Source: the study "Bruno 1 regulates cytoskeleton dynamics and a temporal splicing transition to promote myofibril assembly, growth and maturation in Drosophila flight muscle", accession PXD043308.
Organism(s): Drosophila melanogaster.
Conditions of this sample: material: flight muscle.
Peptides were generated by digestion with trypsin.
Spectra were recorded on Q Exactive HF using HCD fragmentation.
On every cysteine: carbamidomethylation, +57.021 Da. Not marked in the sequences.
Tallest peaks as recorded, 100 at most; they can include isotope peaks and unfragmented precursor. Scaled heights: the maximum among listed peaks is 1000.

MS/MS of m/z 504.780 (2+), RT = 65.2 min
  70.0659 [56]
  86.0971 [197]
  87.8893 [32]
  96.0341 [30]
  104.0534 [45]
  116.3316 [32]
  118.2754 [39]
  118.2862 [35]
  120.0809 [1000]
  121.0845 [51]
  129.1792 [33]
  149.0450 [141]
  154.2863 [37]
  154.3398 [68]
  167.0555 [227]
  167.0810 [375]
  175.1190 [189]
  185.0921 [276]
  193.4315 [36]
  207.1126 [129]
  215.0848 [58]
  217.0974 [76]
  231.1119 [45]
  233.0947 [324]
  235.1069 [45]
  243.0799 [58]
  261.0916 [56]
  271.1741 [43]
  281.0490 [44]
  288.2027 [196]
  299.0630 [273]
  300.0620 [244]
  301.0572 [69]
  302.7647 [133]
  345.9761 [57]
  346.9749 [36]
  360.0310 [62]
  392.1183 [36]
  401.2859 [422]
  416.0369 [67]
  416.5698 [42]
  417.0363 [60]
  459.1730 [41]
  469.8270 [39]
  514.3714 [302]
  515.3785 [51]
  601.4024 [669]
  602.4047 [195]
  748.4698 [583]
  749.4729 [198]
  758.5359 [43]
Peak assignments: 175.1190: y1; 288.2027: y2; 401.2859: y3; 514.3714: y4; 601.4024: y5; 748.4698: y6; 261.0916: b2; 271.1741: y2-NH3; 243.0799: b2-H2O; 233.0947: a2; 207.1126: internal FS-CO; 217.0974: internal FS-H2O; 235.1069: internal FS; 86.0971: L/I immonium; 104.0534: M immonium; 120.0809: F immonium; 121.0845: F immonium isotope; 515.3785: y4 isotope; 602.4047: y5 isotope; 749.4729: y6 isotope
Assignment: EMFSLLLR - confident, 99%
Modified residues: none
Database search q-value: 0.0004
Source protein: Ryanodine receptor (RyR, Q24498)
Protein's organism: Drosophila melanogaster